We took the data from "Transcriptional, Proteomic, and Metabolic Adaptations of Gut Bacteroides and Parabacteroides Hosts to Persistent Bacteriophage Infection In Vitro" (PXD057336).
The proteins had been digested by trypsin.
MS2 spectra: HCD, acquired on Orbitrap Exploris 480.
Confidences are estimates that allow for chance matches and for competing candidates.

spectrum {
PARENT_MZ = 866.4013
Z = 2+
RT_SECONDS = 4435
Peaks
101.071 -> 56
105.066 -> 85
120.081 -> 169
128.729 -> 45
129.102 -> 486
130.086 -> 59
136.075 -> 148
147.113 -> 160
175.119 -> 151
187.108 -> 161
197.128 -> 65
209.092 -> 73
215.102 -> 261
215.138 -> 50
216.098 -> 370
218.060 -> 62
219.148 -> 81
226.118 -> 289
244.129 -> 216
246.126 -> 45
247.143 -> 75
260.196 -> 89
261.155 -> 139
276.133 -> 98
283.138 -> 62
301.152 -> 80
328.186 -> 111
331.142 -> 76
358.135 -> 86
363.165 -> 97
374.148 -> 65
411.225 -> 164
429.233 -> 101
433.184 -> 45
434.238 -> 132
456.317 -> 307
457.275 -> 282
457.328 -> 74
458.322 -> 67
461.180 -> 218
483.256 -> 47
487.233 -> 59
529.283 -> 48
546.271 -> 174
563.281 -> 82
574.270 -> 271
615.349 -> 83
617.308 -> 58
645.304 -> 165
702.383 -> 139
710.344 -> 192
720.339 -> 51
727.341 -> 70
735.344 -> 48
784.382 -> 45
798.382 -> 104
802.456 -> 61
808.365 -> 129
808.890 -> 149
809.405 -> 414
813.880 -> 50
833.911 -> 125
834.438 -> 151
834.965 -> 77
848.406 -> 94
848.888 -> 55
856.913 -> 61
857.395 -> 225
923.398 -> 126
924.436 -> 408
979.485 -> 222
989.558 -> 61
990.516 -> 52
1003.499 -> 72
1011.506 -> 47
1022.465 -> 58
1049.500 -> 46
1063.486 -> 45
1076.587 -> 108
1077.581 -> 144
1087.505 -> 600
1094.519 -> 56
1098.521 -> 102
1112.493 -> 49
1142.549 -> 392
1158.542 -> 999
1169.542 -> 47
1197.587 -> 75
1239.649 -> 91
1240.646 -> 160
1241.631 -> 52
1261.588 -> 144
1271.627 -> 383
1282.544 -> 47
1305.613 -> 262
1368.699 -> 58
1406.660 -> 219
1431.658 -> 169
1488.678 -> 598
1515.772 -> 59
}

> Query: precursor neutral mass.
With 1.00728 as the proton mass, (m/z − 1.00728) × 2 = 1730.788 Da.

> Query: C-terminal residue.
Arginine, i.e. R.

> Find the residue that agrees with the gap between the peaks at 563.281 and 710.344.
The spacing comes out at 147.063. That corresponds to phenylalanine (F), residue mass 147.068.

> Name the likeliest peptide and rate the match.
DKGC[Carbamidomethyl]IAYDVFESATR
P(correct): 0.99

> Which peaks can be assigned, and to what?
y_1 175.119 | y_4 434.238 | y_5 563.281 | y_6 710.344 | y_7 809.405 | y_8 924.436 | y_9 1087.505 | y_10 1158.542 | y_11 1271.627 | y_12 1431.658 | y_13 1488.678 | y_14^2 808.890 | b_2 244.129 | b_3 301.152 | b_4 461.180 | b_5 574.270 | b_6 645.304 | b_7 808.365 | b_8 923.398 | b_9 1022.465 | b_10 1169.542 | b_2-H2O 226.118 | b_3-H2O 283.138 | a_4 433.184 | a_5 546.271 | a_6 617.308 | p-H2O^2 857.395 | internal-DV-CO 187.108 | internal-DV 215.102 | internal-GC[Carbamidomethyl] 218.060 | internal-VF-CO 219.148 | internal-VF 247.143 | internal-GC[Carbamidomethyl]I 331.142 | F immonium 120.081 | Y immonium 136.075